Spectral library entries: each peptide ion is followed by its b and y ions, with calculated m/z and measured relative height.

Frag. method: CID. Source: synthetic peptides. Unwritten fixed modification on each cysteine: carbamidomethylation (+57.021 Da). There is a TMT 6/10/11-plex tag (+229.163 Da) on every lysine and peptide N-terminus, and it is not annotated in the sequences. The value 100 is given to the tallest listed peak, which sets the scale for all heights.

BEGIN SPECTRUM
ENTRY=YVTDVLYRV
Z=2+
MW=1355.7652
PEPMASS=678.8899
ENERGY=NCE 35
393.234   13 b1, 437.251   2 y3, 492.302   10 b2, 550.335   14 y4, 593.350   5 b3, 620.350   31 b8^2+, 649.403   93 y5, 708.377   100 b4
764.430   3 y6, 807.445   17 b5, 865.478   12 y7, 920.529   24 b6, 964.546   17 y8, 1083.592   6 b7
END SPECTRUM

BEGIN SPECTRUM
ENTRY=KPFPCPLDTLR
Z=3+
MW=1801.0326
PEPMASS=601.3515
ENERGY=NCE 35
175.119   4 y1, 288.203   1 y2, 294.218   30 b1^2+, 342.744   4 b2^2+, 389.251   59 y3, 416.278   51 b3^2+, 437.726   2 y7^2+, 464.805   3 b4^2+
504.278   10 y4, 544.820   4 b5^2+, 559.787   7 y9^2+, 587.428   40 b1, 593.346   1 b6^2+, 617.362   2 y5, 649.888   9 b7^2+, 684.481   1 b2
707.402   100 b8^2+, 714.414   40 y6, 757.926   12 b9^2+, 814.468   7 b10^2+, 831.549   11 b3, 874.445   5 y7, 971.498   28 y8, 1088.633   2 b5
1118.566   1 y9, 1215.619   23 y10
END SPECTRUM

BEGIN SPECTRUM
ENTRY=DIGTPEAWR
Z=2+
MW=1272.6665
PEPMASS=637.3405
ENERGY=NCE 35
345.197   60 b1, 361.198   5 y2, 432.235   93 y3, 458.281   21 b2, 515.303   17 b3, 616.350   69 b4, 658.331   27 y5, 759.378   8 y6
816.400   48 y7, 842.446   100 b6, 913.483   62 b7, 929.484   73 y8, 1099.562   25 b8
END SPECTRUM

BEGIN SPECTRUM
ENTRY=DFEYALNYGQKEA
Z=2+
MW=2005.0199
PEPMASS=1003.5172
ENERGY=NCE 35
345.197   30 b1, 492.266   16 b2, 576.355   24 y3, 621.308   78 b3, 704.414   10 y4, 757.888   3 y11^2+, 761.435   65 y5, 784.371   63 b4
855.409   83 b5, 894.472   59 b11^2+, 924.499   66 y6, 958.993   98 b12^2+, 968.493   100 b6, 1038.542   82 y7, 1082.536   51 b7, 1151.626   60 y8
1222.663   63 y9, 1245.599   40 b8, 1302.620   12 b9, 1385.726   66 y10, 1430.679   18 b10, 1514.769   19 y11, 1661.837   37 y12
END SPECTRUM

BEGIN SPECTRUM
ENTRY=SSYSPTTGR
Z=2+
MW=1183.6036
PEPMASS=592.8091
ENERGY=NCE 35
175.119   8 y1, 232.140   4 y2, 317.202   20 b1, 333.188   5 y3, 391.196   1 y7^2+, 404.234   18 b2, 434.236   4 y4, 531.289   29 y5
567.298   35 b3, 618.321   26 y6, 654.330   100 b4, 751.382   3 b5, 781.384   25 y7, 852.430   39 b6, 868.416   47 y8, 953.478   21 b7
1010.499   27 b8
END SPECTRUM

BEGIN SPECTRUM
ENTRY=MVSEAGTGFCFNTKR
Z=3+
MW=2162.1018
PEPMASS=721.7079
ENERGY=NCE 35
317.216   6 y3^2+, 361.211   28 b1, 447.772   7 y5^2+, 460.279   23 b2, 527.787   6 y6^2+, 532.377   7 y2, 547.311   10 b3, 601.321   6 y7^2+
629.832   16 y8^2+, 633.424   4 y3, 676.354   39 b4, 680.356   12 y9^2+, 708.866   19 y10^2+, 744.385   67 y11^2+, 747.391   23 b5, 804.412   16 b6
808.906   16 y12^2+, 852.422   90 y13^2+, 894.536   14 y5, 901.956   100 y14^2+, 905.460   10 b7, 962.481   19 b8, 995.002   55 b14^2+, 1054.567   7 y6
1109.550   9 b9, 1201.635   3 y7, 1258.656   6 y8, 1269.581   4 b10, 1359.704   1 y9, 1416.726   4 y10, 1487.763   1 y11, 1631.740   1 b13
END SPECTRUM